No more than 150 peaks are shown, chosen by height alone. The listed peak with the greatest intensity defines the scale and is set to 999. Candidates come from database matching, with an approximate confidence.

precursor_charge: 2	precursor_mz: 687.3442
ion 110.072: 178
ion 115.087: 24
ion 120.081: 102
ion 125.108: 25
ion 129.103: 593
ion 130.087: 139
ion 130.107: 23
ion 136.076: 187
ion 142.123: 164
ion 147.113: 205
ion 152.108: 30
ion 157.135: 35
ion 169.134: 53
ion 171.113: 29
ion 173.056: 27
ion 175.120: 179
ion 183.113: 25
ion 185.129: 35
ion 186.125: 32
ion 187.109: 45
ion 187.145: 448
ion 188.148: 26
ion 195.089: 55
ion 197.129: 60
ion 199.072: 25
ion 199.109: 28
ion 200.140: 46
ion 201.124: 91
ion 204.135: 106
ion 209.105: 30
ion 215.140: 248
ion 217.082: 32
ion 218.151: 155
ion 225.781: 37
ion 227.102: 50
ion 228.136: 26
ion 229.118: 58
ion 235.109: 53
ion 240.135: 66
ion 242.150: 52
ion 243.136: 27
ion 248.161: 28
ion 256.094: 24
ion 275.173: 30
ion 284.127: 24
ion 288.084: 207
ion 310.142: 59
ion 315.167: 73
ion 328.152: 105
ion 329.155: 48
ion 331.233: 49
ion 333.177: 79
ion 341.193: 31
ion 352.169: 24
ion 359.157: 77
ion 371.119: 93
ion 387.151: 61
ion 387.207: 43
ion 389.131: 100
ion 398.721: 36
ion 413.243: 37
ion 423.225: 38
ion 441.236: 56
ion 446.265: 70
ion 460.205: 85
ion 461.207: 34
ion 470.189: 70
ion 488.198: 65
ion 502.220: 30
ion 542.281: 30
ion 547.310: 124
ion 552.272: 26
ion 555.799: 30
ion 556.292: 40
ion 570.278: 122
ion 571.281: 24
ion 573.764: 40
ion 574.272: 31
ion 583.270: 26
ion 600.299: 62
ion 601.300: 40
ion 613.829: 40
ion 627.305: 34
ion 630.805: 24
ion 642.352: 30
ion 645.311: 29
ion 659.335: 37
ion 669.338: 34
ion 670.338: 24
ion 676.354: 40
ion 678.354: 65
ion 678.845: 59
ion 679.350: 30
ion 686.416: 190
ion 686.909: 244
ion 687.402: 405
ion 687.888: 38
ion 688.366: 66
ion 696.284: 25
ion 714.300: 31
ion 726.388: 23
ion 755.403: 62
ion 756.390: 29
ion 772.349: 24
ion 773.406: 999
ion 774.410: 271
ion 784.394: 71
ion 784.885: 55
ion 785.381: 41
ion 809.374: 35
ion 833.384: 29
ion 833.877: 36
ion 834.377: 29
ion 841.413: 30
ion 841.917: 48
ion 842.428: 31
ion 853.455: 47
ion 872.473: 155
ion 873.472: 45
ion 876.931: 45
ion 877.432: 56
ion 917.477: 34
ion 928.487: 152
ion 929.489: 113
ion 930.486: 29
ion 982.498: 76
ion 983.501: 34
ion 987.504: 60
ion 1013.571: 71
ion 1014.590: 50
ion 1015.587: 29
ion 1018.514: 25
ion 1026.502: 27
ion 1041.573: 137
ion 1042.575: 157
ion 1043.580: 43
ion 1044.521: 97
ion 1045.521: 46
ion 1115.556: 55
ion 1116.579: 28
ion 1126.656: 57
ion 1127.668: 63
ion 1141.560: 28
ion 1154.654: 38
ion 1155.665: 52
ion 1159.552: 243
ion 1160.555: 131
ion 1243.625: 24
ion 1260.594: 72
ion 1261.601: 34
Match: ITN(deam)GDVPETIEGK
Assignment confidence: near certain
Runners-up: none
Monoisotopic mass: 1372.6722 Da; Matched intensity: 47%; Bond coverage: 12 of 12; Neutral mass: 1372.674 Da
Fragment assignments: y7 at 773.406, y1-H2O at 129.103, a2 at 187.145, y7 isotope at 774.410, b2 at 215.140, y11 at 1159.552, internal N(deam)GD at 288.084, y1 at 147.113, y8 at 872.473, y1-NH3 at 130.087, y11 isotope at 1160.555, y5 at 547.310, internal PETIE at 570.278, y2 at 204.135, internal PET at 328.152, internal TN(deam)GD at 389.131, y10 at 1044.521, y3 at 333.177, y3-H2O at 315.167, y12 at 1260.594, y4 at 446.265, y7-H2O at 755.403, internal N(deam)GDV at 387.151, y9 at 987.504, b2-H2O at 197.129, internal PET-H2O at 310.142, internal PETI at 441.236, internal PET isotope at 329.155, y10 isotope at 1045.521, y8 isotope at 873.472, y2-NH3 at 187.109, y7 2+ at 387.207, y6 at 676.354, b8-H2O at 809.374, y12 isotope at 1261.601, internal PETIEG at 627.305, y2-H2O at 186.125, b5 at 502.220, y10-H2O at 1026.502, b6-H2O at 583.270, a2 isotope at 188.148, y12 2+ at 630.805, internal PETIE isotope at 571.281, y1-H2O isotope at 130.107

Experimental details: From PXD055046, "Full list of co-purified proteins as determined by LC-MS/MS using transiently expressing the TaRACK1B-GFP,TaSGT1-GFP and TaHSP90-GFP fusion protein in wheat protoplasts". The sample material stems from Triticum aestivum. GFP-tagged wheat proteins TaRACK1B, TaSGT1 and TaHSP90 were transiently expressed in wheat protoplasts and immunoprecipitated to identify their co-purifying interacting proteins by LC-MS/MS. Each run holds the pull-down of one bait protein. The sample: material: protoplasts; genotype: transient expression of TaSGT1-GFP; treatment: bait TaSGT1-GFP; time: 16 h after transfection; extract: immunoprecipitation eluate. Enzyme: trypsin. Fragmentation mode: HCD.